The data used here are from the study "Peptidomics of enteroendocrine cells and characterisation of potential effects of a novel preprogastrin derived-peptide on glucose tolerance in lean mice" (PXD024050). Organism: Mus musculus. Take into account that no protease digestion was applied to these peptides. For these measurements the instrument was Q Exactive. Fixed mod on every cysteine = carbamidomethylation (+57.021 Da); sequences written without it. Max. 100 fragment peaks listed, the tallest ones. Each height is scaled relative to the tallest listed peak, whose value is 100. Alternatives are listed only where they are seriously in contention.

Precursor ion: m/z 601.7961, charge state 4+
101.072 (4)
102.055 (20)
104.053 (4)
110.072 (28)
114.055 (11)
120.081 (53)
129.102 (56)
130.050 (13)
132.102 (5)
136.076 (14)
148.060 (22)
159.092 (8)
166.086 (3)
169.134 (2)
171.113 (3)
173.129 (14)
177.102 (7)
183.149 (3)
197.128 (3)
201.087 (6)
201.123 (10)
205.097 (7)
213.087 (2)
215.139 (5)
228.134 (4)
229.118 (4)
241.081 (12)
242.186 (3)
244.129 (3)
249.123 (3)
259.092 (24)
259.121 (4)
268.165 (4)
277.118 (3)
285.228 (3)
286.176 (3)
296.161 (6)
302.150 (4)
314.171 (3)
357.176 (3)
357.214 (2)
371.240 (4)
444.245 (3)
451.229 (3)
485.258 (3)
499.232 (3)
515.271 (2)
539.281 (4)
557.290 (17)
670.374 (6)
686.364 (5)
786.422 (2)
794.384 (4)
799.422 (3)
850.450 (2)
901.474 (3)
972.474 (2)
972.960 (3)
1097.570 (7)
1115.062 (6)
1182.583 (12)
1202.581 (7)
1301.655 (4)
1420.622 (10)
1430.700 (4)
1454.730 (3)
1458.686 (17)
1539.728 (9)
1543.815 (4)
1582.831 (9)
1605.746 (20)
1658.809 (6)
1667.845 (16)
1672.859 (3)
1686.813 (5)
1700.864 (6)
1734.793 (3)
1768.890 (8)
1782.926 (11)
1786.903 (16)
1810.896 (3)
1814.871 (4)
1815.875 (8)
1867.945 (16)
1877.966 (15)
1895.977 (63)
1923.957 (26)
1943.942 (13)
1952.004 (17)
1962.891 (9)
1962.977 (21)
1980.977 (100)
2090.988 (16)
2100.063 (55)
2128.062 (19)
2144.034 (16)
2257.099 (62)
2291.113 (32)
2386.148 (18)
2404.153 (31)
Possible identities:
  [+42.0106]-ASLKDLEGKWRLMESHGFEE | firm
Monoisotopic mass: 2403.1529 Da; Bond coverage: 14 of 19; Source protein: Fatty acid-binding protein 5 (Fabp5, Q05816); Neutral mass: 2403.155 Da
Interpreted peaks:
ion	m/z
imm E	102.06
imm M	104.05
imm H	110.07
b1+	114.06
imm F	120.08
y1-H2O+	130.05
y1+	148.06
imm W	159.09
internal-SL-CO	173.13
internal-GF-CO	177.10
b2+	201.09
internal-SL	201.12
internal-GF	205.10
internal-DL	229.12
internal-LK	242.19
internal-KD	244.13
internal-FE-CO	249.12
y2-H2O+	259.09
internal-FE	277.12
a3+	286.18
b3-H2O+	296.16
b3+	314.17
internal-LKD	357.21
internal-SLKD	444.25
b5-H2O+	539.28
b5+	557.29
b6+	670.37
y13-H2O++	794.38
b7+	799.42
b14++	850.45
y16-H2O++	972.96
parent++	1202.58
y11+	1420.62
y13+	1605.75
y14+	1734.79
b15-H2O+	1768.89
b15+	1786.90
a16+	1895.98
b16+	1923.96
y16+	1962.89
b17-H2O+	1962.98
b17+	1980.98
y17+	2090.99
a18+	2100.06
b18+	2128.06
b19+	2257.10
y19+	2291.11
parent+	2404.15